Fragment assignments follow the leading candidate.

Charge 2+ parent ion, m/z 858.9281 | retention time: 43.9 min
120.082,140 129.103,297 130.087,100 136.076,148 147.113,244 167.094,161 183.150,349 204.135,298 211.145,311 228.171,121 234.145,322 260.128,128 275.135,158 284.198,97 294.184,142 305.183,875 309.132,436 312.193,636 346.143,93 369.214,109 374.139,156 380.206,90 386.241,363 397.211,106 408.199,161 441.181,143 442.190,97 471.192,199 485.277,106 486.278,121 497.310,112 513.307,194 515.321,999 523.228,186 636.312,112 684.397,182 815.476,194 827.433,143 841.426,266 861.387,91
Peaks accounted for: y1 (147.11), y2 (234.15), b3 (309.13), b4 (408.20), b5 (523.23), b6 (636.31), y1-H2O (129.10), y1-NH3 (130.09), a4 (380.21)
What it could be: {"[+57.0215]-GGHVDLTM[+15.9949]LGAMQVSK": "20%", "GGH[+57.0215]VDLTMLGAM[+15.9949]QVSK": "10%", "[+57.0215]-GGHVDLTMLGAM[+15.9949]QVSK": "5%"}
Measured neutral mass: 1715.842 Da

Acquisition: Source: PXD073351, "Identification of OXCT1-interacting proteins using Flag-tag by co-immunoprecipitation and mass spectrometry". Sample source (organism): Homo sapiens. Sample details: strain: Huh7; material: cells; extract: Flag immunoprecipitate, in-gel trypsin digest. The protein sample was treated with trypsin for digestion. The fragmentation method was HCD, and the measurements were made on Q Exactive HF-X.